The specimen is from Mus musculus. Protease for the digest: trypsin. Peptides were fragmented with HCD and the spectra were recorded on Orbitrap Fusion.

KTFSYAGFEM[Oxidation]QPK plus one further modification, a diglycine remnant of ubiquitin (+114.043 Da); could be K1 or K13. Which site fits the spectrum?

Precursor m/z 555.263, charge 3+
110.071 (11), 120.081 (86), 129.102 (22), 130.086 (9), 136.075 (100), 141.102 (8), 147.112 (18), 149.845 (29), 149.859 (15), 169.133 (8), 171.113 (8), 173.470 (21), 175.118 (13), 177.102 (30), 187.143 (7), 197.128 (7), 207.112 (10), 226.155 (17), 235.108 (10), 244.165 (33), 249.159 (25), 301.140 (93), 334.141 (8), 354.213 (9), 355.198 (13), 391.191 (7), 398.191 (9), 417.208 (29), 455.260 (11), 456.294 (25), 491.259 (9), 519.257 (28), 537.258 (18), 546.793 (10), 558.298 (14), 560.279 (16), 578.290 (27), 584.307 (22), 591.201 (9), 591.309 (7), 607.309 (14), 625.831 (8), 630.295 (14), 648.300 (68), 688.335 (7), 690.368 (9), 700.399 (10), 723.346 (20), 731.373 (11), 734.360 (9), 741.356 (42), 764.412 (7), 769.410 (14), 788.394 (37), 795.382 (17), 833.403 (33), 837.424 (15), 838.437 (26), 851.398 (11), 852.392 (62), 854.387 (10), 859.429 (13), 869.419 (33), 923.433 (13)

y5 at 648.300, b5 at 741.356 and y7 at 852.392 can be matched with the modification on K1, but not with it on K13. The modified residue is K1: K[GG]TFSYAGFEM[Oxidation]QPK.

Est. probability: 0.99
Ions assigned: 136.075 Imm-Y | 120.081 Imm-F | 648.300 y5 | 852.392 y7 | 741.356 b5 | 788.394 y7-64 | 244.165 y2 | 869.419 b7 | 519.257 y4 | 578.290 b4 | 584.307 y5-64 | 129.102 y1-18 | 723.346 b5-18 | 147.112 y1 | 226.155 y2-18 | 795.382 y6 | 560.279 b4-18 | 630.295 y5-18 | 859.429 y8-64 | 355.198 y3-17 | 923.433 y8 | 455.260 y4-64 | 851.398 b7-18 | 731.373 y6-64 | 207.112 int. FS-28 | 235.108 int. FS | 491.259 b3 | 130.086 y1-17 | 354.213 y3-18 | 398.191 y6^2 | 334.141 int. GFE